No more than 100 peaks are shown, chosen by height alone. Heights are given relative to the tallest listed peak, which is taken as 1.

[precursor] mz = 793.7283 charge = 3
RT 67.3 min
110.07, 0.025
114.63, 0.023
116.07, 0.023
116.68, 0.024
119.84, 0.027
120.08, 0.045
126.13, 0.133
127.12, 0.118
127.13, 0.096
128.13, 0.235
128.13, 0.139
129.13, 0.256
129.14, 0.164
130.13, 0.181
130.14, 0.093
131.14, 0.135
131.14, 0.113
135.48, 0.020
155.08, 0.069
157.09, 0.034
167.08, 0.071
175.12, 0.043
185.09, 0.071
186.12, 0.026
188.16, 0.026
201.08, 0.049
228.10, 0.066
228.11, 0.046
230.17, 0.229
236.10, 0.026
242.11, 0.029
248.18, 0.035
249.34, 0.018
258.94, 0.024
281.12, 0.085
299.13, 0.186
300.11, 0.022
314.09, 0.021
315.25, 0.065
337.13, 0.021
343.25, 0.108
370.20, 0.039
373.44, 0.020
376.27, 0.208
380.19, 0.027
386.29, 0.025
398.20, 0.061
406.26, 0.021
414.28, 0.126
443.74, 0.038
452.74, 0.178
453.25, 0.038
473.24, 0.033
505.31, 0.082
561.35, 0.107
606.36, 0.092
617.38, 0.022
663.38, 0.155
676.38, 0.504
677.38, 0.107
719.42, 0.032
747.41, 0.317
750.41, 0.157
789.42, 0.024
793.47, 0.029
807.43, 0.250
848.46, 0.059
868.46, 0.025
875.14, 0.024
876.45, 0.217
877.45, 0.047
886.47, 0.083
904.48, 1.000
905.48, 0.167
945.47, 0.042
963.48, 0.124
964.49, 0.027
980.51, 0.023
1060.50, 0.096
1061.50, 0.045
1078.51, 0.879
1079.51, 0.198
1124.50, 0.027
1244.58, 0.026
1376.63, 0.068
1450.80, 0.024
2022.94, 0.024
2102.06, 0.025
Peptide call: (tmt)-IAFDAESDPSNVPGSGTEK(tmt) (confident)
Chemical formula: C97[13C]8H165N23[15N]2O37
Calculated mass: 2378.2007 Da
Order not fixed by the main ion series: P9-N11
Annotation: 120.08: immonium F | 126.13: tag reporter | 127.12: tag reporter | 127.13: tag reporter | 128.13: tag reporter | 128.13: tag reporter | 129.13: tag reporter | 129.14: tag reporter | 130.13: tag reporter | 130.14: tag reporter | 131.14: tag reporter | 131.14: tag reporter | 155.08: int(PG) | 157.09: int(PS-CO) | 167.08: int(PS-H2O) | 185.09: int(PS) | 201.08: int(AE) | 230.17: tag ion | 242.11: int(PGS) | 281.12: int(PSN-H2O) | 299.13: int(PSN) | 300.11: int(SDP) | 315.25: a_1 | 343.25: b_1 | 376.27: y_1 | 386.29: a_2 | 398.20: int(PSNV) | 414.28: b_2 | 443.74: y_7-H2O²⁺ | 452.74: y_7²⁺ | 453.25: y_7²⁺ M+1 | 505.31: y_2 | 561.35: b_3 | 606.36: y_3 | 663.38: y_4 | 676.38: b_4 | 677.38: b_4 M+1 | 719.42: a_5 | 747.41: b_5 | 750.41: y_5 | 789.42: y_6-H2O | 807.43: y_6 | 848.46: a_6 | 876.45: b_6 | 877.45: b_6 M+1 | 886.47: y_7-H2O | 904.48: y_7 | 905.48: y_7 M+1 | 945.47: b_7-H2O | 963.48: b_7 | 964.49: b_7 M+1 | 1060.50: b_8-H2O | 1061.50: b_8-H2O M+1 | 1078.51: b_8 | 1079.51: b_8 M+1 | 1244.58: b_10-H2O | 1376.63: b_11

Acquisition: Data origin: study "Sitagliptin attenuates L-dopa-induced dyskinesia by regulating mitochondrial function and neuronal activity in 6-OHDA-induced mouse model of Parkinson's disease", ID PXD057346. Sample species: Mus musculus. Conditions of this sample: run type: fraction series; material: striatum; mixed conditions: vehicle + L-dopa and sitagliptin + L-dopa; fraction: fraction 09. Protease for the digest: trypsin. Spectra were acquired by HCD fragmentation; the instrument was Orbitrap Exploris 240.